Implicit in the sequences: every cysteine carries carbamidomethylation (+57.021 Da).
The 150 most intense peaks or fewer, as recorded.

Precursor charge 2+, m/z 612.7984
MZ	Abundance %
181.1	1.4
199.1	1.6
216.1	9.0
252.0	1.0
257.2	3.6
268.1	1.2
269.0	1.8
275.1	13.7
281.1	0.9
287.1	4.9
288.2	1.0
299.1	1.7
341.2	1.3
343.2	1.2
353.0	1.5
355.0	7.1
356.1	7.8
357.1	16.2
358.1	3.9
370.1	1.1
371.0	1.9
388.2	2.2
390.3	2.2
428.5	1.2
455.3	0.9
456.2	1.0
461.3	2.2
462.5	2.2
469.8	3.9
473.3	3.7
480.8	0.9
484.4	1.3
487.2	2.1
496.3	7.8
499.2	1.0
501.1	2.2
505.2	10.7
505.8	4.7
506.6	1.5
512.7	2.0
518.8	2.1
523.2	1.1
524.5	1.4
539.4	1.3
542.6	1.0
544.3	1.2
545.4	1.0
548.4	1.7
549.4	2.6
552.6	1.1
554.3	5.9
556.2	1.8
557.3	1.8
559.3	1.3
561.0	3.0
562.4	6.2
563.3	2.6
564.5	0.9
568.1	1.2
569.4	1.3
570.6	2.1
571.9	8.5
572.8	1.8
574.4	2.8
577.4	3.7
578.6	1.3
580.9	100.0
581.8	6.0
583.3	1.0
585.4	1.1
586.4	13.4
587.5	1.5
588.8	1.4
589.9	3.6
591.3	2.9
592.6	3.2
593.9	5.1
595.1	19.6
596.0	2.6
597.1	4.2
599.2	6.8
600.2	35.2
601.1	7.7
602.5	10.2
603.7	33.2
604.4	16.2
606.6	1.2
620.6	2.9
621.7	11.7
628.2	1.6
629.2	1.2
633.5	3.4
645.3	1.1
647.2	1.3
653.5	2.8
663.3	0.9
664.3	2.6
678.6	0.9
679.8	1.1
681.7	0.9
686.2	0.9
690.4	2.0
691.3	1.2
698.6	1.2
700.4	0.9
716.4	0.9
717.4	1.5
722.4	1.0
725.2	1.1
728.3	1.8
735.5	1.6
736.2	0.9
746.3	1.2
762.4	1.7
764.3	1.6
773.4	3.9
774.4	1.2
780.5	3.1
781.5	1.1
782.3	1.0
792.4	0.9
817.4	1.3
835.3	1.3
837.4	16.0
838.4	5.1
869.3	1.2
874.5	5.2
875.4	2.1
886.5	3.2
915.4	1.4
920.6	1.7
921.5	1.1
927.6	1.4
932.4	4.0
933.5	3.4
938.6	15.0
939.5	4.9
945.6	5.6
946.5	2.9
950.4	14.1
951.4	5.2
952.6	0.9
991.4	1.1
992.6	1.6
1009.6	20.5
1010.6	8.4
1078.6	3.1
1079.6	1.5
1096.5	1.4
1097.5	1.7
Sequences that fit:
- SQATGM[Oxidation]ATADKK - confident, 99%
Molecular formula: C48H85N15O20S
Mass error: +0.5 ppm
Share of listed intensity explained: 30%
Protein: Trehalose monomycolate exporter MmpL3 (mmpL3, P9WJV5)
Position in protein: 115-126
Observed mass: 1223.582 Da
Order taken from the database: S1-Q2
Peaks accounted for: [(216.1, "b2"), (257.2, "y2-H2O"), (275.1, "y2"), (287.1, "b3"), (388.2, "b4"), (390.3, "y3"), (461.3, "y4"), (505.2, "y10(2+)"), (562.4, "y5"), (563.3, "y5 M+1"), (574.4, "b6-H2O"), (603.7, "precursor-H2O(2+)"), (633.5, "y6"), (780.5, "y7"), (781.5, "y7 M+1"), (837.4, "y8"), (838.4, "y8 M+1"), (932.4, "b10-H2O"), (938.6, "y9"), (939.5, "y9 M+1"), (950.4, "b10"), (951.4, "b10 M+1"), (1009.6, "y10"), (1010.6, "y10 M+1"), (1078.6, "b11"), (1079.6, "b11 M+1")]

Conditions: Organism: Mycobacterium tuberculosis variant bovis BCG. Conditions of this sample: strain: BCG; material: membrane vesicles; extract: SDS-PAGE in-gel tryptic digest. Proteolysis: trypsin. These spectra were measured on LTQ Orbitrap Velos Pro. Low-resolution MS/MS; allow 0.5 m/z on fragment masses.